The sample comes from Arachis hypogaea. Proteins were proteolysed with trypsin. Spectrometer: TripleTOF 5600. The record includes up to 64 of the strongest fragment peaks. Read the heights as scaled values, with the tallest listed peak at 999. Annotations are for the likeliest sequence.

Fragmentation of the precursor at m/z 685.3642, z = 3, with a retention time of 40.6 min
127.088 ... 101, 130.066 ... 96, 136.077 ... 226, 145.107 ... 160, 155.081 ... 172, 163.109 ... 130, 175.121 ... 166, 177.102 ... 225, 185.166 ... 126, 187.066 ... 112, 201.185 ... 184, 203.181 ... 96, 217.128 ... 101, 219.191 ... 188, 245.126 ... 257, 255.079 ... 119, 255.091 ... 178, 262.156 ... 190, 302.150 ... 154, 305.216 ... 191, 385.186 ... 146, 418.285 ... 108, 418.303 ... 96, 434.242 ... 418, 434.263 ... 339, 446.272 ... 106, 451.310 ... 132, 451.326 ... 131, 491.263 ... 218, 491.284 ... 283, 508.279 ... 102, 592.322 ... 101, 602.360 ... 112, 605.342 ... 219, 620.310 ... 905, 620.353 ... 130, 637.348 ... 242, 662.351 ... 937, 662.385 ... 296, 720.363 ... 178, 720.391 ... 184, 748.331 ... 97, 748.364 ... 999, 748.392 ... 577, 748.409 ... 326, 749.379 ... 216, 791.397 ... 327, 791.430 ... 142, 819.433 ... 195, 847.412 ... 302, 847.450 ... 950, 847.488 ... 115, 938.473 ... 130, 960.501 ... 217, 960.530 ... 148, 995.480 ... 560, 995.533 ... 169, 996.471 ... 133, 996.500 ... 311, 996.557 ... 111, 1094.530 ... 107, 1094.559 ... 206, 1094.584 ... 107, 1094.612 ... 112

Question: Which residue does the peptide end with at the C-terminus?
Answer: Arginine, written R.

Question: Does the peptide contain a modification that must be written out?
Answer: Yes, specifically an iTRAQ 8-plex tag on the N-terminus.

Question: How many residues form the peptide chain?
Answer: Peptide length = 16 residues.

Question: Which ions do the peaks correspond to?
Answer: 175.121 is y1, 508.279 is y4, 605.342 is y5, 662.351 is y6, 791.397 is y7, 938.473 is y8, 995.480 is y9, 1094.559 is y10, 434.263 is b1, 491.284 is b2, 620.310 is b3, 748.364 is b4, 847.450 is b5, 960.530 is b6, 245.126 is y2-NH3, 491.263 is y4-NH3, 592.322 is a3, 127.088 is GP-CO internal, 155.081 is GP internal, 302.150 is GPF internal

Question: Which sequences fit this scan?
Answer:
- [iTRAQ8plex]-EGEQVLVGFEGPFVSR: confident

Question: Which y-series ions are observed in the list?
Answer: y1, y4, y5, y6, y7, y8, y9 and y10.